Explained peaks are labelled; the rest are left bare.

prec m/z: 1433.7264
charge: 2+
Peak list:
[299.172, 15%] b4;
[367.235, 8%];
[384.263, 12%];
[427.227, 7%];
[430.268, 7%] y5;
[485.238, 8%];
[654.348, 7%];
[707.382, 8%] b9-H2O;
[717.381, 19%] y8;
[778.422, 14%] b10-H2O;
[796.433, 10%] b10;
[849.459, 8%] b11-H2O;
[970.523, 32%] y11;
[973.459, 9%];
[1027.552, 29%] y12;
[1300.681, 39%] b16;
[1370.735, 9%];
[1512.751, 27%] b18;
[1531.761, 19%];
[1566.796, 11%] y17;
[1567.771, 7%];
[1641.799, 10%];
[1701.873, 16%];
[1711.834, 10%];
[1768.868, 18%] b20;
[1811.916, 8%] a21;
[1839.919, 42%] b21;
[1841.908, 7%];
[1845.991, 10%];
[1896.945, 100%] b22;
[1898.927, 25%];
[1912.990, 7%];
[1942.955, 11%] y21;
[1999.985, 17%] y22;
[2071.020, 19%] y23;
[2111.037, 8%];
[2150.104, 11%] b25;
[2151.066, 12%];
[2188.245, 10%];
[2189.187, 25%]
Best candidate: AGLGLGAGQAAGPAAHPDQQAGPGVTGELGGAL
How sure: 0.90
Mods: none
Calculated mass: 2865.4369 Da
Precursor mass error: +0.5 ppm
Bond coverage: 11 of 32
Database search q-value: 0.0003
Source protein: Propionate 3-nitronate monooxygenase (SRIMR7_27410, A0ABY3Z6D8)
Protein positions: 336-368
Protein's organism: Streptomyces rimosus

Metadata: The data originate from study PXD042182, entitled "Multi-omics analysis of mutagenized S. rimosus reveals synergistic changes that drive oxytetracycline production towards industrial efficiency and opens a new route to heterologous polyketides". This sample is of Streptomyces rimosus subsp. rimosus origin. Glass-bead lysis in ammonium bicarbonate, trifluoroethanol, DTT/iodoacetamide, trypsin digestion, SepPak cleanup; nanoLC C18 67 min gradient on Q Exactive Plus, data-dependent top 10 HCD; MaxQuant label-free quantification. Experimental condition: material: cells. Protein digestion was performed with trypsin. Fragment peaks have been charge-reduced to 1+ wherever their charge could be determined.